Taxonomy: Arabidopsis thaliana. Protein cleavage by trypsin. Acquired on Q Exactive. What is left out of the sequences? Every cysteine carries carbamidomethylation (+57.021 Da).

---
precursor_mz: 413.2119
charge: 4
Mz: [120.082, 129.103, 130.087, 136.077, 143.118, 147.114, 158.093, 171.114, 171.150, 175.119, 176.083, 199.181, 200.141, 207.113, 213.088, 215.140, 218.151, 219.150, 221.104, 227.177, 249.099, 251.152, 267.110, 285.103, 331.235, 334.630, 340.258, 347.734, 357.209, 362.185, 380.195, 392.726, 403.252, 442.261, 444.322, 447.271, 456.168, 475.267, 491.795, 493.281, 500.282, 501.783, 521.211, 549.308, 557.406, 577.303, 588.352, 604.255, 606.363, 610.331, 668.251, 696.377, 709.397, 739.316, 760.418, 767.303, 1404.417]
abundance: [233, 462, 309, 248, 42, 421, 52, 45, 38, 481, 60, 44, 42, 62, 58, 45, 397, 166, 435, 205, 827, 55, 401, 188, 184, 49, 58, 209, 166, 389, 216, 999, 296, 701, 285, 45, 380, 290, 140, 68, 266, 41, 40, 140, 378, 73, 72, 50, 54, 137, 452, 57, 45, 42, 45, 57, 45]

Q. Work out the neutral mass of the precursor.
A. 1648.818 Da, from (m/z − 1.00728) × 4.

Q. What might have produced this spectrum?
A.
1. M(+15.99)HGGGPDVVAGRPLDR (99%)

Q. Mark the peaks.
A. 158.093 [y1-NH3]; 175.119 [y1]; 221.104 [b2-CH4SO]; 285.103 [b2]; 334.630 [b7++]; 357.209 [y6++]; 392.726 [y7++]; 442.261 [y8++]; 456.168 [b5]; 491.795 [y9++]; 500.282 [y4]; 549.308 [y10++]; 668.251 [b7]; 696.377 [y6-NH3]